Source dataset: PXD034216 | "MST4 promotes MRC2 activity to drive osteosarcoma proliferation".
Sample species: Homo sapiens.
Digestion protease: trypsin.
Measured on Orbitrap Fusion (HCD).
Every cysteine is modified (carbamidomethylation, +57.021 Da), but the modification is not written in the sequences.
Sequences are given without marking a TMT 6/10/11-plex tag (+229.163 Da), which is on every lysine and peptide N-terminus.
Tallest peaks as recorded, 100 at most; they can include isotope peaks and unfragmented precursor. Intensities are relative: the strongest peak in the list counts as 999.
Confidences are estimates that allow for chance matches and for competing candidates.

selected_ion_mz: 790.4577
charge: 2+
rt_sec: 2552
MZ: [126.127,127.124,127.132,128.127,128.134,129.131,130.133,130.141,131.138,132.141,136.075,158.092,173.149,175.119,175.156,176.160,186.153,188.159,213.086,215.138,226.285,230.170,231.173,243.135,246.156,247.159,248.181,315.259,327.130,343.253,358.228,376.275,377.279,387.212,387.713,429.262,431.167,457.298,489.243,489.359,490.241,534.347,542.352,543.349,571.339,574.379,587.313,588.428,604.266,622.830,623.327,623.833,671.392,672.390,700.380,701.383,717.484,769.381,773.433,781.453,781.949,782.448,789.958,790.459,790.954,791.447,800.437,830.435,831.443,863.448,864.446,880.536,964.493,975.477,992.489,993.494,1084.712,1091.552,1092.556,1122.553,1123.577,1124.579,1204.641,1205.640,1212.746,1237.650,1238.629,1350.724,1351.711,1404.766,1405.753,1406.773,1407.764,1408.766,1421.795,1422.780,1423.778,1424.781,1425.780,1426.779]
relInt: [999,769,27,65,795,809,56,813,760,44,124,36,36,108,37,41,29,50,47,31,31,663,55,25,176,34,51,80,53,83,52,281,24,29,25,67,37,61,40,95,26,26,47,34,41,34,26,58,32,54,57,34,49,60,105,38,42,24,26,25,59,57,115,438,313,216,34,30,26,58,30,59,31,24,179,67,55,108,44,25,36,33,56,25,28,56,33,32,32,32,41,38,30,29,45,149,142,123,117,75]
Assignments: 376.275 -> y1 +K, 489.359 -> y2 +I, 588.428 -> y3 +V, 880.536 -> y5 +YE, 1237.650 -> y8 +NNE, 343.253 -> b1 +L, 457.298 -> b2 +N, 571.339 -> b3 +N, 700.380 -> b4 +E, 863.448 -> b5 +Y, 992.489 -> b6 +E, 1091.552 -> b7 +V, 1204.641 -> b8 +I, 975.477 -> b6-NH3, 315.259 -> a1, 672.390 -> a4, 964.493 -> a6, 781.453 -> parent-H2O^2, 781.949 -> parent-NH3^2, 790.459 -> parent^2, 136.075 -> immonium Y, 230.170 -> tag ion, 126.127 -> tag reporter, 127.124 -> tag reporter, 127.132 -> tag reporter, 128.127 -> tag reporter, 128.134 -> tag reporter, 129.131 -> tag reporter, 130.133 -> tag reporter, 130.141 -> tag reporter, 131.138 -> tag reporter, 132.141 -> tag reporter+i, 231.173 -> tag ion+i, 377.279 -> y1+i, 701.383 -> b4+i, 782.448 -> parent-NH3^2+i, 790.954 -> parent^2+i, 864.446 -> b5+i, 993.494 -> b6+i, 1092.556 -> b7+i, 1205.640 -> b8+i
Possible peptides:
#1 LNNEYEVIK (0.99)
Modifications: only the fixed ones
Elemental formula: C66[13C]8H120N14[15N]2O21
Error: -0.9 ppm
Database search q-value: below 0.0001
Species: Homo sapiens
Precursor neutral mass: 1578.901 Da
Order taken from the database: none